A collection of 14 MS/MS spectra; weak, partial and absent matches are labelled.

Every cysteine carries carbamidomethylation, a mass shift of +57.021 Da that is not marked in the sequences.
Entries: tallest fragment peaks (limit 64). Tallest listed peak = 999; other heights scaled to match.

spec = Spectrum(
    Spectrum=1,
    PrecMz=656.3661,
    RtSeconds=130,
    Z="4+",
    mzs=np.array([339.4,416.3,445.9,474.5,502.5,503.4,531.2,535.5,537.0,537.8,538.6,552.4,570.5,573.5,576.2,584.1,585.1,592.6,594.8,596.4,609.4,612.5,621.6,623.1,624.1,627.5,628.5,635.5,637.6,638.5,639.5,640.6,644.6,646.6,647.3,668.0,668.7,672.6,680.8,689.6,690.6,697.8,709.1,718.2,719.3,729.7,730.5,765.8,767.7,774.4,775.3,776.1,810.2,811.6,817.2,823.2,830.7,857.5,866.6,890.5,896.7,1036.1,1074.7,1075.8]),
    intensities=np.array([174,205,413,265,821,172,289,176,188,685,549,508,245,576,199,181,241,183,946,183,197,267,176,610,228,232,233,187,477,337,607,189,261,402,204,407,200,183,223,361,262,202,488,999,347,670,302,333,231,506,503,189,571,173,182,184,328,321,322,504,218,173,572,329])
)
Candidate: not identified

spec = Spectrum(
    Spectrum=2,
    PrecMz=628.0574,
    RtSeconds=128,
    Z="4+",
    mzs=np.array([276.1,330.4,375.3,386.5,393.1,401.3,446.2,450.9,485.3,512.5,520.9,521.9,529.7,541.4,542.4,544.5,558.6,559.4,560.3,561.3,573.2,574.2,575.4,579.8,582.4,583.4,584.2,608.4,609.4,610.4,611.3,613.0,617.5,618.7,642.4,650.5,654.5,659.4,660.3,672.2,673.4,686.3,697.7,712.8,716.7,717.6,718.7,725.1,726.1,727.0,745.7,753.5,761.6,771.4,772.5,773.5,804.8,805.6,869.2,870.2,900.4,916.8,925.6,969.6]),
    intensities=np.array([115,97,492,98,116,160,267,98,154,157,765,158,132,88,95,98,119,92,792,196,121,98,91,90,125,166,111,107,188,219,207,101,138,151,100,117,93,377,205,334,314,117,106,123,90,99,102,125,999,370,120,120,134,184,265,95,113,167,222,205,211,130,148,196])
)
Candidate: VDVGSTLVESAGETM(ox)DEIVNAVTR selected as M+1 0.90
Peak assignments: [(726.1, "y13²⁺"), (560.3, "y5"), (375.3, "y3"), (659.4, "y6"), (672.2, "b7"), (446.2, "y4"), (772.5, "y7"), (900.4, "b9"), (660.3, "y6 isotope"), (561.3, "y5 isotope"), (771.4, "b8"), (925.6, "b18²⁺"), (761.6, "y14²⁺"), (276.1, "y2"), (773.5, "y7 isotope")]

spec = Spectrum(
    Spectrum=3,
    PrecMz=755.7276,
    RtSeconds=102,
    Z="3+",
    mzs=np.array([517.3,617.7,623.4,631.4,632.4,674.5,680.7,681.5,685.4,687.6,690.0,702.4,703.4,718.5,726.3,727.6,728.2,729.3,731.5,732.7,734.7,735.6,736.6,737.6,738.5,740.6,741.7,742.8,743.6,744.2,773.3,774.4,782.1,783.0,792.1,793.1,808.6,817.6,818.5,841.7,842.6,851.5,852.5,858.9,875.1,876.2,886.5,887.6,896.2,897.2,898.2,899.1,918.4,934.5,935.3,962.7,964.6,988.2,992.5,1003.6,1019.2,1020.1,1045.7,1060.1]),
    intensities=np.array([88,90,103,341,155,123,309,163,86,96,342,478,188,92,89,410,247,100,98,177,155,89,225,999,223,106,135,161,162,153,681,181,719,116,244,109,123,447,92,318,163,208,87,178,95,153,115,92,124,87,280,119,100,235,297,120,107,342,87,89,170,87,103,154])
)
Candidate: unassigned

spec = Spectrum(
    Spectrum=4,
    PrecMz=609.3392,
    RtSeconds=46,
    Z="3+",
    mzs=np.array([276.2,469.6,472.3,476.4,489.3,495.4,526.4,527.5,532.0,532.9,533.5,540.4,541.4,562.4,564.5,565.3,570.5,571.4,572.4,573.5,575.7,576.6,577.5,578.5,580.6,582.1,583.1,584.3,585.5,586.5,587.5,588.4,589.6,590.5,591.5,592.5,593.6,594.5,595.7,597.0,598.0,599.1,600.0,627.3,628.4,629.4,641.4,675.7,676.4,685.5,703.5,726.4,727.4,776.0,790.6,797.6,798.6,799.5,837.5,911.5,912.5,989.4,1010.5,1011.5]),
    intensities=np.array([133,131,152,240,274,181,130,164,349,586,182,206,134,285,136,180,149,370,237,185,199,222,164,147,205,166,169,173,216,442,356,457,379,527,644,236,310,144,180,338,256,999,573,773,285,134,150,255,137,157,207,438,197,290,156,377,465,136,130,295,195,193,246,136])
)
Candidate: KPAATTAPVTGQVQSLTR 0.50
Peak assignments: [(593.6, "y11²⁺"), (776.0, "b16²⁺"), (562.4, "b12²⁺"), (476.4, "y4"), (703.5, "y6"), (989.4, "y9"), (495.4, "y9²⁺"), (641.4, "b7"), (570.5, "b6"), (276.2, "y2"), (837.5, "b9")]

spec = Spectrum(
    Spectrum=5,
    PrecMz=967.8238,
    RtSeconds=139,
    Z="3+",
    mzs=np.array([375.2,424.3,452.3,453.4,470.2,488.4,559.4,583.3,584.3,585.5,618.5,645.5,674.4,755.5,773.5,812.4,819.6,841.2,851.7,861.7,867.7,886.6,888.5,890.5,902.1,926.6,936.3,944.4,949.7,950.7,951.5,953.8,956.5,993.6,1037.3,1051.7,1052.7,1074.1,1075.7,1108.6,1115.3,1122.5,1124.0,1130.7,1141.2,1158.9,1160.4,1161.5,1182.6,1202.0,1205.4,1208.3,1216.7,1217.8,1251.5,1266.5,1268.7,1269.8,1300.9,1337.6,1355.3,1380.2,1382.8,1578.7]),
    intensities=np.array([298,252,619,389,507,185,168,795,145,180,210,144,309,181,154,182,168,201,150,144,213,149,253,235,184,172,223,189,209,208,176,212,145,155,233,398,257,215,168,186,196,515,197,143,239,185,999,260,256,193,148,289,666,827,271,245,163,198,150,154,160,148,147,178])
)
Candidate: unassigned

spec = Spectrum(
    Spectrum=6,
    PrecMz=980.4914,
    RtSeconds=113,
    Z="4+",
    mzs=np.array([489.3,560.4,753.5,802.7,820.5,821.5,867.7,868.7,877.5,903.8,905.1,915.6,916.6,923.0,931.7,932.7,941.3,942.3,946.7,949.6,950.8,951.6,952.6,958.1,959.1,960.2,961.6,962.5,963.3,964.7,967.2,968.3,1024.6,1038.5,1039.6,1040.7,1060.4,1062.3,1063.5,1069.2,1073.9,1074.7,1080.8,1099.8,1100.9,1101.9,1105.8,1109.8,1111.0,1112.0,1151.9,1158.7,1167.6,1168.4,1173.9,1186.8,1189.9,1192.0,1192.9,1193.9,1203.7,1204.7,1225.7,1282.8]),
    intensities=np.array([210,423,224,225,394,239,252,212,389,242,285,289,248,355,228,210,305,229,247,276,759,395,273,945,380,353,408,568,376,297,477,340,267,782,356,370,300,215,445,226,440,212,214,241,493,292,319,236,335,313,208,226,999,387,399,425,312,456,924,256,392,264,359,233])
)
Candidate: no confident match

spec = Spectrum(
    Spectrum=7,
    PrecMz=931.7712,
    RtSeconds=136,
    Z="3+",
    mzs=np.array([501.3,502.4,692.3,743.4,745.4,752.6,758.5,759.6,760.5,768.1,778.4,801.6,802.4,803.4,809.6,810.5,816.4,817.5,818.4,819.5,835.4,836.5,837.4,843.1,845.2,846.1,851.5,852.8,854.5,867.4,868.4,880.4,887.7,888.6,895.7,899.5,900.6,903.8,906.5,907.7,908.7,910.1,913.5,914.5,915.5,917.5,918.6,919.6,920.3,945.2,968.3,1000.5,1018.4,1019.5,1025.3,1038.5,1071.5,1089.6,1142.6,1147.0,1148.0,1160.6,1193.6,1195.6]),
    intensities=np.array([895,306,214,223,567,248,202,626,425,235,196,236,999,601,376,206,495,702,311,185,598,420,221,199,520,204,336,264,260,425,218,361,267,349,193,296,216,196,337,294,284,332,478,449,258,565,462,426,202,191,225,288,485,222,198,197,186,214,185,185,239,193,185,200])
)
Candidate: not identified

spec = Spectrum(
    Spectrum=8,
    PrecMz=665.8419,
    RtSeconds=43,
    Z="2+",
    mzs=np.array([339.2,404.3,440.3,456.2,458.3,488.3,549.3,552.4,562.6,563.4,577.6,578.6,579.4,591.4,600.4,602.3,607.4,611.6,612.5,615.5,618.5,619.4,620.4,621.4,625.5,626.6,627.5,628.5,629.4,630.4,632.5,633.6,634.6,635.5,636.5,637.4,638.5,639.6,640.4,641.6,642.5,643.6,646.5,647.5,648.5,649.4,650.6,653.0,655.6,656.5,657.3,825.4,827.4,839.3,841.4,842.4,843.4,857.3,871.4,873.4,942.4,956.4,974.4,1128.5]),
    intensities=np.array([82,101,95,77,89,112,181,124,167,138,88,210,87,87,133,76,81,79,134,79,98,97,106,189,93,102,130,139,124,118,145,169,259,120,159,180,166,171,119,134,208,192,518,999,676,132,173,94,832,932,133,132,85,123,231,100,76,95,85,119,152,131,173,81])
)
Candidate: no confident match

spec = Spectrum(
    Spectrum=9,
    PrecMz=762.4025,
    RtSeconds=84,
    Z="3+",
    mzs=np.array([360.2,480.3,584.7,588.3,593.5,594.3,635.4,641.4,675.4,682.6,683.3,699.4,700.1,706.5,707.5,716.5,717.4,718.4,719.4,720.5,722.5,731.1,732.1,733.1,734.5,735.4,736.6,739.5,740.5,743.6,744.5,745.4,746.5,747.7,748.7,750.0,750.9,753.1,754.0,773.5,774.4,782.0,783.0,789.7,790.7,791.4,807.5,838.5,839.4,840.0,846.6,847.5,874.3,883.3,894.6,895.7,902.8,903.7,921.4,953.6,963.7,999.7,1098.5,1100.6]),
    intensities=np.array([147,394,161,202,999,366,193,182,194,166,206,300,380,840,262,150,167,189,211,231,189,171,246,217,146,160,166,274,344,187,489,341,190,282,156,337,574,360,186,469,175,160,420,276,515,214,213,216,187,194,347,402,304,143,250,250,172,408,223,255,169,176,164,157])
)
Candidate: no reliable match

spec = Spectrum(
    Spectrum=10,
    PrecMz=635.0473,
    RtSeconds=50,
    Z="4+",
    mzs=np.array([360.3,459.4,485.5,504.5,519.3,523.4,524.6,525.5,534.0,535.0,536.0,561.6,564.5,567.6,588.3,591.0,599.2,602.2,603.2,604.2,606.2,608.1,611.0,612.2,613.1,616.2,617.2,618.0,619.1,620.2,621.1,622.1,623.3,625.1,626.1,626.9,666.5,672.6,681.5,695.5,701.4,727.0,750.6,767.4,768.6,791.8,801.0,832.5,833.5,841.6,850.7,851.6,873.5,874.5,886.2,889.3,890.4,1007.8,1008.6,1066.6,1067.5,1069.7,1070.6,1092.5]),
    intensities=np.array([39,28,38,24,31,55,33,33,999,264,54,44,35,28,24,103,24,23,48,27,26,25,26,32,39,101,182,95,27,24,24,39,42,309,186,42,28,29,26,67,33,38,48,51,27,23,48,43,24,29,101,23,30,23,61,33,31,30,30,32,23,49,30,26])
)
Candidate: NYHIAETTADSKPATVAEDYANR 0.90
Peak assignments: [(591.0, "b17³⁺"), (850.7, "b16²⁺"), (523.4, "y4"), (767.4, "y6"), (360.3, "y3"), (599.2, "b5")]

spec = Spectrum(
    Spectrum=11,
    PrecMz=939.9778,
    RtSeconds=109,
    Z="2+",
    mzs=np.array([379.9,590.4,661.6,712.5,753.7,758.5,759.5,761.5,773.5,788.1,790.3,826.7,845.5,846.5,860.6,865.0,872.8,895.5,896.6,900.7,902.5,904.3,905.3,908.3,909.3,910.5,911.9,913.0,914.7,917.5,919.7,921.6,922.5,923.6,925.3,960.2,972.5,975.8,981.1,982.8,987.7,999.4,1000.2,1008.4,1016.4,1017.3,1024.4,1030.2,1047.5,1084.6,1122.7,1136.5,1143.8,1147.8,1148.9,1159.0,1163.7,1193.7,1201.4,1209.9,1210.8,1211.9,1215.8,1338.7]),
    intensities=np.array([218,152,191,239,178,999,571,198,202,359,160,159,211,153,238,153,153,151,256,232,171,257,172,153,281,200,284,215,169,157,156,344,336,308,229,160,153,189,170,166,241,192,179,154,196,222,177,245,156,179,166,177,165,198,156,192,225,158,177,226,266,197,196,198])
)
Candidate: none found

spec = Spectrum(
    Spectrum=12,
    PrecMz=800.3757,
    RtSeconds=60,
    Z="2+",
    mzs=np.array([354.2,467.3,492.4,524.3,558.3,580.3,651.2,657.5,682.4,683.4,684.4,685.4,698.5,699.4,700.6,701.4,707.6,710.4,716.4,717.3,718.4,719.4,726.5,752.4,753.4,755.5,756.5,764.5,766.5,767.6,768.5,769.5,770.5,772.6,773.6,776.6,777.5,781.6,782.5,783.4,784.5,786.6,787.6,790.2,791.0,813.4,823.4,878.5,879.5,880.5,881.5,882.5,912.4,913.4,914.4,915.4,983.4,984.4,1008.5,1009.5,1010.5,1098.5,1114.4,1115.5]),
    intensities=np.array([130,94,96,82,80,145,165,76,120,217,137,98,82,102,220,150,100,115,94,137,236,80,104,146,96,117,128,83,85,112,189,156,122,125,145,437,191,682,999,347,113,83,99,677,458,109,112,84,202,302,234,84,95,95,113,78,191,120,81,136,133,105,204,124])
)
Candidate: unknown

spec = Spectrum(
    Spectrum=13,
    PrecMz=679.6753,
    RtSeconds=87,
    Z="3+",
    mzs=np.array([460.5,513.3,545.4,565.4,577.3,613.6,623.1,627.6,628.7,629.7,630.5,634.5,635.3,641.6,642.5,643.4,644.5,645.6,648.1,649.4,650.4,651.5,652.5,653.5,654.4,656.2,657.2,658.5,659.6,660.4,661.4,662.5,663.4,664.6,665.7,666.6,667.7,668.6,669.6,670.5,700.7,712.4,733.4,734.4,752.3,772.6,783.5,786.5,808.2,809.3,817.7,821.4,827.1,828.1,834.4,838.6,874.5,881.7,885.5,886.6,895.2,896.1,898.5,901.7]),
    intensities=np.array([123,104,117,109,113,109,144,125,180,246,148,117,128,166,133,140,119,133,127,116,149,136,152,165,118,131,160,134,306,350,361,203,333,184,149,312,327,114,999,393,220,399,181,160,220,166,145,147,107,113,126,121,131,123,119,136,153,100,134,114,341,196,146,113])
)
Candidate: unidentified

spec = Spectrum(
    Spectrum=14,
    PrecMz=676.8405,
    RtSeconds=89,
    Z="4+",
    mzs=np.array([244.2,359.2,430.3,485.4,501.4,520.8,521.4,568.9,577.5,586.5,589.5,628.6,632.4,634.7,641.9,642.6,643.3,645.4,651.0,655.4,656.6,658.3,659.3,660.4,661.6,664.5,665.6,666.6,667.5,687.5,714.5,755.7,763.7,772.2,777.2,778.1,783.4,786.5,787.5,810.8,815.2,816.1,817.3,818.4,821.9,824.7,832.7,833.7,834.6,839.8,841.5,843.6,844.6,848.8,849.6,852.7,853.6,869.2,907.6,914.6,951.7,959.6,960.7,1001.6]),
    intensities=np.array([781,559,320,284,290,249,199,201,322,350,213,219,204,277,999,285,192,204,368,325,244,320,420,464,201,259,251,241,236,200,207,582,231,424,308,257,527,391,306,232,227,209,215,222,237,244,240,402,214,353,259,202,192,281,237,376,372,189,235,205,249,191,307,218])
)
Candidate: unassigned

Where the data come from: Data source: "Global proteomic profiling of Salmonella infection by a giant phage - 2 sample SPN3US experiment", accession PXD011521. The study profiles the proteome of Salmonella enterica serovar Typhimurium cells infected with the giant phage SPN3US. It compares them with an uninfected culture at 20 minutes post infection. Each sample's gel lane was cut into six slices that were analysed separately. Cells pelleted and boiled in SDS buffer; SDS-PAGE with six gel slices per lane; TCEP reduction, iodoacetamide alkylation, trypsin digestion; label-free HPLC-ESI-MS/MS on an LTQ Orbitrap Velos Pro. The peptides come from proteins digested with trypsin. The spectra were recorded on LTQ Orbitrap Velos. Fragment m/z values are accurate only to about 0.5.